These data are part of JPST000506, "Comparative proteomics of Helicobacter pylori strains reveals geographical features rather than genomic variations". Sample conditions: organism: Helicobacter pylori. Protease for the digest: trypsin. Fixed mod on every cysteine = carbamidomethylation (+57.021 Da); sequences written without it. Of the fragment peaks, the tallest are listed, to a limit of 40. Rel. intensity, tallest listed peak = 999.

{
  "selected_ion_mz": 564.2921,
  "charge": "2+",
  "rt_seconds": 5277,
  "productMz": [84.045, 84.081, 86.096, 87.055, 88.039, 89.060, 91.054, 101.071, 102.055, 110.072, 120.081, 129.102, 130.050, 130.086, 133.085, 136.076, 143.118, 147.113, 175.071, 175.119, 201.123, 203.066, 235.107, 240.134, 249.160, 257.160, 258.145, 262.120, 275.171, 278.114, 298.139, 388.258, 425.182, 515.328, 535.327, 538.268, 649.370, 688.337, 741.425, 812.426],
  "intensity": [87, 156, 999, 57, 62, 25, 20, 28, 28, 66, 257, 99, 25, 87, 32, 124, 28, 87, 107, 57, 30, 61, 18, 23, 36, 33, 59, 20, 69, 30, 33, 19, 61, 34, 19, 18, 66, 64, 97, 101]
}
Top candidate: DSLYNFIQK
Estimated probability: 99%
Chemical formula: C52H78N12O16 | Calculated mass: 1126.5659 Da | Backbone bonds with an ion: 7 of 8 | Observed mass: 1126.570 Da | Order not shown by the fragments: D1-S2
Annotation:
Imm-Q-NH3	84.045
Imm-K-NH3	84.081
Imm-L/I	86.096
Imm-N	87.055
a(1)	88.039
Imm-Q	101.071
Imm-F	120.081
y(1)-H2O	129.102
y(1)-NH3	130.086
Imm-Y	136.076
y(1)	147.113
a(2)	175.071
int SL	201.123
b(2)	203.066
y(2)-H2O	257.160
y(2)-NH3	258.145
int NF	262.120
y(2)	275.171
int YN	278.114
b(3)-H2O	298.139
y(3)	388.258
int YNF	425.182
y(4)	535.327
int LYNF	538.268
y(5)	649.370
y(6)	812.426